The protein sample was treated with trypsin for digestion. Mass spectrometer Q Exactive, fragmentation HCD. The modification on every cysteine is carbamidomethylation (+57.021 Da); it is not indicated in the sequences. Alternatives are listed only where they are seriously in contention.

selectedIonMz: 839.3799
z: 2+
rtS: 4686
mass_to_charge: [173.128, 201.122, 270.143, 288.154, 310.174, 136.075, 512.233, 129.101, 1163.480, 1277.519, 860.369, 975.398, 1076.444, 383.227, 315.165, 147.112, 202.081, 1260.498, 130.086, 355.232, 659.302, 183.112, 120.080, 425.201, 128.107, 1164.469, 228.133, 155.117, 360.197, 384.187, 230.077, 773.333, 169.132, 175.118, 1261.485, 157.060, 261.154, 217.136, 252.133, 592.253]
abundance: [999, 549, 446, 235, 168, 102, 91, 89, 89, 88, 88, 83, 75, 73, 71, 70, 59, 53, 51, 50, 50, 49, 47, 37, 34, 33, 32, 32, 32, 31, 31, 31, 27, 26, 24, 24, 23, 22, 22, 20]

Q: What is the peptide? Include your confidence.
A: SLSINSTDSNFSDYK
Estimated confidence: 99%

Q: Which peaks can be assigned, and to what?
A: 120.08 Imm-F, 129.10 y(1)-H2O, 130.09 y(1)-NH3, 136.08 Imm-Y, 147.11 y(1), 173.13 a(2), 183.11 b(2)-H2O, 201.12 b(2), 202.08 internal NS, 228.13 internal IN, 270.14 b(3)-H2O, 288.15 b(3), 310.17 y(2), 315.17 internal SIN, 383.23 b(4)-H2O, 425.20 y(3), 512.23 y(4), 659.30 y(5), 860.37 y(7), 975.40 y(8), 1076.44 y(9), 1163.48 y(10), 1260.50 y(11)-NH3, 1277.52 y(11)

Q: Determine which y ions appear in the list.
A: y1, y2, y3, y4, y5, y7, y8, y9, y10 and y11.

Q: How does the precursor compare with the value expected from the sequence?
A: Expected m/z 839.3838; deviation -4.6 ppm.